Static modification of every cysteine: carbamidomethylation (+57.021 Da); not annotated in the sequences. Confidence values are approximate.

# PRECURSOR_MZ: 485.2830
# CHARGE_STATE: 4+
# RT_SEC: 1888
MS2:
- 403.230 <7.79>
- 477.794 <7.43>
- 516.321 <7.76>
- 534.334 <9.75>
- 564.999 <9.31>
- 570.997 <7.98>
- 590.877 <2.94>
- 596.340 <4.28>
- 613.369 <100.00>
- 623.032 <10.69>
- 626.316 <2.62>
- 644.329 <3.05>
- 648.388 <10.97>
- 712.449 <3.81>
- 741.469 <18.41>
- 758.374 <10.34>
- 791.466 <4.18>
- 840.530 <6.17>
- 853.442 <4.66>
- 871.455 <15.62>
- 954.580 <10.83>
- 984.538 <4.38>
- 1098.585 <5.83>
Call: (+27.99)-AKESAKDIINVKPLIDR
Confidence: unlikely
Next best: AK(+27.99)ESAKDIINVKPLIDR [unlikely]; AKESAK(+27.99)DIINVKPLIDR [unlikely]; AKES(+27.99)AKDIINVKPLIDR [unlikely]
The site of the modification is ambiguous.
Peak assignments (best match): 403.230 (y(3)) | 477.794 (y(8) 2+) | 516.321 (y(4)) | 534.334 (y(9) 2+) | 570.997 (y(15) 3+) | 590.877 (y(10) 2+) | 596.340 (y(5)-NH3) | 613.369 (y(5)) | 626.316 (b(6)-NH3) | 648.388 (y(11) 2+) | 712.449 (y(12) 2+) | 741.469 (y(6)) | 758.374 (b(7)) | 791.466 (y(14) 2+) | 840.530 (y(7)) | 853.442 (b(8)-H2O) | 871.455 (b(8)) | 954.580 (y(8)) | 984.538 (b(9)) | 1098.585 (b(10))

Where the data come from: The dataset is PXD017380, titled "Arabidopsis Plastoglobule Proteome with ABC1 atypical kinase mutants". In terms of species, the sample is from Arabidopsis thaliana. Sample details: strain: Col-0; time: 2.5 weeks growth; medium: soil, 16 hour photoperiod. The digestion used trypsin. MS/MS acquired on Q Exactive.